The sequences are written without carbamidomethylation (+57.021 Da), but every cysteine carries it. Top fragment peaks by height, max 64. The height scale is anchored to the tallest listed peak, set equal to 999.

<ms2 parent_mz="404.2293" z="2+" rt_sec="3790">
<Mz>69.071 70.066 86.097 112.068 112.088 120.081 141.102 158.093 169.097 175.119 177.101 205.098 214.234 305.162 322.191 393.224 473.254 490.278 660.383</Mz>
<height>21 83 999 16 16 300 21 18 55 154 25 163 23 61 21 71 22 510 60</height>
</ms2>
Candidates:
1. FGIPAFR: highly likely, 95%
Formula: C40H58N10O8; Error: +0.2 ppm; Explained intensity: 98%; Precursor neutral mass: 806.444 Da
Peaks accounted for: 70.066 -> imm(P), 86.097 -> imm(L/I), 112.088 -> imm(R-NH3), 120.081 -> imm(F), 141.102 -> int. PA-CO, 158.093 -> y1-NH3, 169.097 -> int. PA, 175.119 -> y1, 177.101 -> a2, 205.098 -> b2, 305.162 -> y2-NH3, 322.191 -> y2, 393.224 -> y3, 473.254 -> y4-NH3, 490.278 -> y4, 660.383 -> y6

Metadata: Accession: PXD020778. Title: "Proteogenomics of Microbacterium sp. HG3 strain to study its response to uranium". Taxon: Microbacterium sp. Conditions of this sample: strain: HG3. Proteins were cut into peptides with trypsin. The instrument was Q Exactive HF.